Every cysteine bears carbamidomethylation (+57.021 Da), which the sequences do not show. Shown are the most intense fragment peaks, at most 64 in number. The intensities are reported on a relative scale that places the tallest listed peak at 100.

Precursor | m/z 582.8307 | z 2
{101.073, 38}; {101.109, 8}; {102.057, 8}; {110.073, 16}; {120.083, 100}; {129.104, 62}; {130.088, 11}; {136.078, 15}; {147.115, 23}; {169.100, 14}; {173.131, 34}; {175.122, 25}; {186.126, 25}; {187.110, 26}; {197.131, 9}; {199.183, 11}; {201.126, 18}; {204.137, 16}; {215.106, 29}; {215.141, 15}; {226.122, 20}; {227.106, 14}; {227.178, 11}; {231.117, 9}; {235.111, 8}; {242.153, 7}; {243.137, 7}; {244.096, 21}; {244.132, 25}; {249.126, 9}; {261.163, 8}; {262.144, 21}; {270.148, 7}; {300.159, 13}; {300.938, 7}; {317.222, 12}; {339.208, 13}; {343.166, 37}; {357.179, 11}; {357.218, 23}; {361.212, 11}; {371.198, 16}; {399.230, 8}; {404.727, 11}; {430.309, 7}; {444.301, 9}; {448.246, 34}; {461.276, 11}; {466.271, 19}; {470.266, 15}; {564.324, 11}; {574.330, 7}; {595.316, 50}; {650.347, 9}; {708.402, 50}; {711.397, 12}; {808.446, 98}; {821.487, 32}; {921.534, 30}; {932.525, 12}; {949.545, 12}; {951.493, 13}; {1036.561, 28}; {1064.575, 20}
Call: KDLPFIFER
ID confidence: very high
Modified residues: none
Elemental formula: C56H85N13O14
Calculated mass: 1163.6339 Da
Error: +11.1 ppm
Bond coverage: 6 of 8
From protein: histidine kinase (RAK27_17470, A0AAW9JY17)
Protein positions: 533-541
Species: Carnobacterium maltaromaticum
Measured neutral mass: 1163.647 Da
Fragment matches: {"immonium F": 120.08, "y6": 808.45, "y7": 921.53, "y8": 1036.56, "b2": 244.13, "y1": 175.12, "b3": 357.22, "b2-18": 226.12, "b2-17": 227.11, "b3-18": 339.21, "y5": 711.40, "y6^2+": 404.73, "y4": 564.32, "immonium E": 102.06, "a1": 101.11}

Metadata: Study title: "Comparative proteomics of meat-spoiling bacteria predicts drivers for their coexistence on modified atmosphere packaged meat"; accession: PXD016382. The sample: material: bacterial cells; medium: meat simulation medium; time: exponential growth phase. Enzymatic digestion was performed using trypsin. Mass spectrometer Q Exactive HF-X, fragmentation HCD.